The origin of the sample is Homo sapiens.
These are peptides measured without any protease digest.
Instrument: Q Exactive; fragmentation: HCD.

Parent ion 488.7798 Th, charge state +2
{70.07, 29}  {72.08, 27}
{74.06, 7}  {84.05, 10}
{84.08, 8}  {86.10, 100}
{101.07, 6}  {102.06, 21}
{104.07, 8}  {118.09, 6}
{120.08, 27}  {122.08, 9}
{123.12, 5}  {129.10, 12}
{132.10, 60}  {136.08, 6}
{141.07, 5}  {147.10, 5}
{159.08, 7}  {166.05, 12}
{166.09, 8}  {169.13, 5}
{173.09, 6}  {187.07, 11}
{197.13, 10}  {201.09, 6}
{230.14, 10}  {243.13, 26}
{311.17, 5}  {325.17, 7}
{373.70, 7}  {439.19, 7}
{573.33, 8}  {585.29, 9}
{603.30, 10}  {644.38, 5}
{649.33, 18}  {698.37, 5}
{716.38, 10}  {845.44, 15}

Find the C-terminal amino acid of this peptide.
Leucine or isoleucine, written L/I.

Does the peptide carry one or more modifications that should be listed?
No.

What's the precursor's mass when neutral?
975.545 Da, the result of (m/z minus 1.00728) times 2.

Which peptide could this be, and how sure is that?
TEAHPLPVL
How sure: 90%

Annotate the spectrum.
70.07 -> P immonium, 72.08 -> V immonium, 74.06 -> a_1, 84.05 -> E-H2O immonium, 86.10 -> L/I immonium, 102.06 -> E immonium, 132.10 -> y_1, 169.13 -> internal PV-CO, 173.09 -> internal EA-CO, 197.13 -> internal PV, 201.09 -> internal EA, 325.17 -> b_6++, 373.70 -> b_7++, 439.19 -> b_4, 649.33 -> b_6, 845.44 -> b_8

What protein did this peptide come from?
Mannosyl-oligosaccharide 1,2-alpha-mannosidase IB (MAN1A2, O60476), residues 619 to 627.